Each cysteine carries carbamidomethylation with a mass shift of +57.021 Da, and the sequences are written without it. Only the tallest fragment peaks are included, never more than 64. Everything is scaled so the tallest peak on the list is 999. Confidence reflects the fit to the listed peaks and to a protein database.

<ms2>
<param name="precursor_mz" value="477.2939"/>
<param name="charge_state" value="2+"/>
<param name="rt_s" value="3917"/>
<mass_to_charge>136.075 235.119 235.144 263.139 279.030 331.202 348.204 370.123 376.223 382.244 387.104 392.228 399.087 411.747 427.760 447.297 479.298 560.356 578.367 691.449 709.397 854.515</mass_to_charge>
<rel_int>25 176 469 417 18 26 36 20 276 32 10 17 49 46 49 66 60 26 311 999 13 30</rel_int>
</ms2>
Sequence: VYLVPHIL
P(correct): 99%
PTMs: none | Formula: C48H76N10O10 | Theoretical neutral mass: 952.5746 Da | Precursor error: -1.4 ppm | Explained intensity: 93% | Protein: Serine-repeat antigen protein 6 (SERA6, Q9TY96) | Protein positions: 196-203 | Organism: Plasmodium falciparum | Measured neutral mass: 952.573 Da
Explained peaks:
* 136.075 = Imm-Y
* 235.119 = int PH
* 235.144 = a2+
* 263.139 = b2+
* 348.204 = int PHI
* 376.223 = b3+
* 382.244 = y3+
* 411.747 = b7++
* 427.760 = y7++
* 479.298 = y4+
* 578.367 = y5+
* 691.449 = y6+
* 709.397 = b6+
* 854.515 = y7+

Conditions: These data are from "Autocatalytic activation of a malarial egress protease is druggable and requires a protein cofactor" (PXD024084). This one is from Plasmodium falciparum 3D7. Sample details: material: schizonts (in human erythrocytes); extract: anti-HA immunoprecipitate, SDS-PAGE gel band; fraction: gel band B. Protease used: trypsin. Peptides were fragmented with CID and the spectra were recorded on Orbitrap Fusion Lumos.